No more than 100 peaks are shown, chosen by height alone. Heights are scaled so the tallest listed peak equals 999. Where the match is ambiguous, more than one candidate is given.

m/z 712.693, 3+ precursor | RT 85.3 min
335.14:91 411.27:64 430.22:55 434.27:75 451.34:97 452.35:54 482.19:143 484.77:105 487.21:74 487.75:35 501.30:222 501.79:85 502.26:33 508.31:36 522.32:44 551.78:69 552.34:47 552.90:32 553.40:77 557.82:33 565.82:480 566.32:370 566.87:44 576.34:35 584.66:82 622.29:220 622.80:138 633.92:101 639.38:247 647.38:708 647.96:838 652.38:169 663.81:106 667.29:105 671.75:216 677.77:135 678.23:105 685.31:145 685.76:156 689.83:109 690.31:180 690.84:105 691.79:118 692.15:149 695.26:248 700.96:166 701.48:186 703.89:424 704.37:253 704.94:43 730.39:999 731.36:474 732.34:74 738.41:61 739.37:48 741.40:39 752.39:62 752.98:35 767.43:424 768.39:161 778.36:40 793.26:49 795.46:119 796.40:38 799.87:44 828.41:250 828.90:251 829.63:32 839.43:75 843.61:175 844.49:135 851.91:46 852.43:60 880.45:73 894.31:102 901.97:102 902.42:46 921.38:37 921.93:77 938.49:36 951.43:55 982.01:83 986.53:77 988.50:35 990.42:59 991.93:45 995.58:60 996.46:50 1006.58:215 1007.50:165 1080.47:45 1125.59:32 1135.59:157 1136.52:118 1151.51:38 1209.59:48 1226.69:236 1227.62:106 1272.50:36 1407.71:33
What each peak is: 430.22: y4-NH3 | 434.27: b1 | 501.30: b5^2 | 565.82: b6^2 | 647.38: b7^2 | 685.76: y11^2 | 703.89: b8^2 | 730.39: y6 | 731.36: y6+i | 752.39: b9^2 | 767.43: b3 | 768.39: b3+i | 851.91: y13^2 | 1006.58: y8 | 1007.50: y8+i | 1135.59: y9 | 1136.52: y9+i
Possible identities:
* [TMTpro]-EWFPHEYIPWSQGR (prob. 99%)
Calculated monoisotopic mass: 2135.0549 Da
Explained intensity: 36%
Backbone bonds with an ion: 7 of 13
Protein match: Putative acyl-ACP desaturase, Stearoyl-ACP desaturase (KY5_6728, A0A291QJR3)
Taxon: Streptomyces formicae
Precursor neutral mass: 2135.057 Da

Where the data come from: Species: Streptomyces formicae. Sample conditions: material: whole-cell biomass; medium: SFM agar; time: 5 days growth. The proteins had been digested by trypsin. Instrument: Orbitrap Eclipse, CID. The fragment scans are low resolution (about ±0.5 m/z).